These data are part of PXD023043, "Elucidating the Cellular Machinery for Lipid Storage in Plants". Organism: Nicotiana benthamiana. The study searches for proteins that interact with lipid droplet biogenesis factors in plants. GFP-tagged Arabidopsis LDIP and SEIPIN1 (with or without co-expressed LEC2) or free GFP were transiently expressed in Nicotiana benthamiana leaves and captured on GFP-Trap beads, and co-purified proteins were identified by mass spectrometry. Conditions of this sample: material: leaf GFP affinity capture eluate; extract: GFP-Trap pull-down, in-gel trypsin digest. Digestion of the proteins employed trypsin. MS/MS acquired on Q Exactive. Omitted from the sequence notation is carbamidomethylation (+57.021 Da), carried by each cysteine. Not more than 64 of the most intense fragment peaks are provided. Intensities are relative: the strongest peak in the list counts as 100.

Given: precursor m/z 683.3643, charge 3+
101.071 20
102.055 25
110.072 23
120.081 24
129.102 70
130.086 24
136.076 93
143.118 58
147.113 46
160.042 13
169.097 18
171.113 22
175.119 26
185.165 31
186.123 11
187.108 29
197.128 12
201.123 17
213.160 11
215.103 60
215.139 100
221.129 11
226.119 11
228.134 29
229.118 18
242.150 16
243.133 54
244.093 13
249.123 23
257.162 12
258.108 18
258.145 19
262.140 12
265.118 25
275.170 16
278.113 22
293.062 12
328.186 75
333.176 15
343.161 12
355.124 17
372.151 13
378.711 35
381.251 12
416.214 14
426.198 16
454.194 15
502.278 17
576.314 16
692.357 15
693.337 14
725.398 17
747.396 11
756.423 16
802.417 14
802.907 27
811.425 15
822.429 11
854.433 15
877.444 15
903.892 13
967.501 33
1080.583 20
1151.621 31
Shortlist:
- VDLVQENVAINQHEAIQK 99%
Modified residues: none | Formula: C88H146N26O30 | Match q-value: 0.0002 | Neutral mass: 2047.071 Da | Order taken from the database: V1-D2, E6-V8, N11-Q12, H13-I16
Explained peaks: [(101.07, "immonium Q"), (102.06, "immonium E"), (110.07, "immonium H"), (129.10, "y1-H2O"), (130.09, "y1-NH3"), (147.11, "y1"), (187.11, "a2"), (215.10, "b2"), (257.16, "y2-H2O"), (258.15, "y2-NH3"), (275.17, "y2"), (328.19, "b3"), (343.16, "ENV internal"), (372.15, "QEN internal"), (576.31, "y10^2"), (725.40, "y6"), (747.40, "y13^2"), (802.42, "y14-H2O^2"), (802.91, "y14-NH3^2"), (811.43, "y14^2"), (967.50, "y8"), (1080.58, "y9"), (1151.62, "y10")]